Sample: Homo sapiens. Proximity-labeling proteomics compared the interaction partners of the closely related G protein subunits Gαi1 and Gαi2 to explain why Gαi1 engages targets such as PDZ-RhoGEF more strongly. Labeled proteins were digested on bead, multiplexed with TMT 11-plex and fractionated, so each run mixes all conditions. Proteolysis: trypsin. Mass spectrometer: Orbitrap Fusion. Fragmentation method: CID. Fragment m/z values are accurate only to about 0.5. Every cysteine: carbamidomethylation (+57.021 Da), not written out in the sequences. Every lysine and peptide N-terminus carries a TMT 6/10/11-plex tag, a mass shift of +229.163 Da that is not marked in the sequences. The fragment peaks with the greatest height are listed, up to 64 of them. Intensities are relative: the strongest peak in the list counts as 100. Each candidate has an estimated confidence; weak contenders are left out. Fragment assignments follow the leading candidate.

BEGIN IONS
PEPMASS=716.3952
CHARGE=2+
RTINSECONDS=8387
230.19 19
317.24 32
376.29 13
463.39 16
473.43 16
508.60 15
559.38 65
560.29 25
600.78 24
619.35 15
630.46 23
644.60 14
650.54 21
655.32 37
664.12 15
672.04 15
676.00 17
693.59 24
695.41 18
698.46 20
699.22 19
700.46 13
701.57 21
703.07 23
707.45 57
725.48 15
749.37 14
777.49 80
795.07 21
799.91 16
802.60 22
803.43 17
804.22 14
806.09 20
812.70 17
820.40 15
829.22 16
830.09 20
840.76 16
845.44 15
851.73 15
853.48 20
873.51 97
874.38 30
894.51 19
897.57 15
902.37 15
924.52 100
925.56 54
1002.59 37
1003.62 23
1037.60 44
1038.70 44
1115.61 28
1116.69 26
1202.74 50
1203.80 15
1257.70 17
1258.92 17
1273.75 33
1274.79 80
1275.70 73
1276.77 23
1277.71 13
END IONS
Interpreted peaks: 655.32 y5, 802.60 y6, 873.51 y7, 1002.59 y8, 1115.61 y9, 317.24 b1, 559.38 b3, 630.46 b4, 777.49 b5, 924.52 b6, 1037.60 b7, 1257.70 b9, 707.45 parent-H2O 2+, 560.29 b3 M+1, 874.38 y7 M+1, 925.56 b6 M+1, 1003.62 y8 M+1
Assignment: SLEAFFLYGR (99%)
PTMs: only the fixed ones; Formula: C66[13C]4H103N14[15N]O17; Mass error: -0.2 ppm; Bond coverage: 8 of 9; Protein: Gem-associated protein 5 (GEMIN5, Q8TEQ6); Protein positions: 1275-1284; Taxon: Homo sapiens; Neutral mass: 1430.776 Da; Order not fixed by the main ion series: Y8-G9